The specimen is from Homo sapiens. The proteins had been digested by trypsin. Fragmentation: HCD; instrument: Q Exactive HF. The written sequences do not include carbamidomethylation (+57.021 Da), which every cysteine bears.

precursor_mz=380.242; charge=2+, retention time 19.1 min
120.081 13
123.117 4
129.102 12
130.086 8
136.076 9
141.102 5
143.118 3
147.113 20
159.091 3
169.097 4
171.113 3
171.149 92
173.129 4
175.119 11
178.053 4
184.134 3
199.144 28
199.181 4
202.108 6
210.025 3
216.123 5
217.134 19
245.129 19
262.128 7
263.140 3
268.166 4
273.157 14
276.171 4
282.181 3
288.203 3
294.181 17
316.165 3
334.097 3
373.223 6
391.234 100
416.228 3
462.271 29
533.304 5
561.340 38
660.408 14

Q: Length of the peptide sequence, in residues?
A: Residues: 7.

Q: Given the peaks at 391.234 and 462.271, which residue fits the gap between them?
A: They sit 71.037 apart, and that matches alanine (A) (residue mass 71.037).

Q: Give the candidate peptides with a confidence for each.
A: VVVAPFK [99%]

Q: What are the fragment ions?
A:
147.11 y_1 +K
294.18 y_2 +F
391.23 y_3 +P
462.27 y_4 +A
561.34 y_5 +V
660.41 y_6 +V
199.14 b_2 +VV
129.10 y_1-H2O
130.09 y_1-NH3
276.17 y_2-H2O
373.22 y_3-H2O
171.15 a_2
141.10 internal-AP-CO
143.12 internal-VA-CO
169.10 internal-AP
171.11 internal-VA
217.13 internal-PF-CO
245.13 internal-PF
268.17 internal-VAP
316.17 internal-APF
120.08 imm F